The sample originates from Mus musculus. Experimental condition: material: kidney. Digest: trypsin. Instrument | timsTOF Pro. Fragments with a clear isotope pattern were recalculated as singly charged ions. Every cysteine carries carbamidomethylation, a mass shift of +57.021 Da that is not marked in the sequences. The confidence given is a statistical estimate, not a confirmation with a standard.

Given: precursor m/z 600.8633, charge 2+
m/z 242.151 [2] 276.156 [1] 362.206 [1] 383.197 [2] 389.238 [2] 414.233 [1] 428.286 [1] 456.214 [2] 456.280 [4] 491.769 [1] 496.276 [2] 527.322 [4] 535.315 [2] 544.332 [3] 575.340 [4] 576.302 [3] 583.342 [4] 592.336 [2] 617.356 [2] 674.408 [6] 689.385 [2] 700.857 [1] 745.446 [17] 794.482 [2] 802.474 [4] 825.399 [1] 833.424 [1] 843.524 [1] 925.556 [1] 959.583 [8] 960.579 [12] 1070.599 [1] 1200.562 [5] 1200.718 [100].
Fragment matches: 276.16 y2+ +EK, 389.24 y3+ +I, 575.34 y5+ +SV, 674.41 y6+ +V, 745.45 y7+ +A, 959.58 y8+ +K[hydroxyisobutyryl], 544.33 y9++ +Q, 242.15 b2+ +LQ, 456.28 b3+ +K[hydroxyisobutyryl], 527.32 b4+ +A, 925.56 b8+, 1070.60 y9-NH3+, 535.32 y9-H2O++, 794.48 b7-H2O+, 428.29 a3+, 1200.72 p+, 414.23 int QK[hydroxyisobutyryl]A
Best match: LQK[hydroxyisobutyryl]AVSVIEK (confidence 90%)
Mods: hydroxyisobutyrylation on K3 | Mass error: -0.4 ppm | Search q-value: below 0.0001 | Observed mass: 1199.712 Da | Stretches of unproven order: S6-V7, E9-K10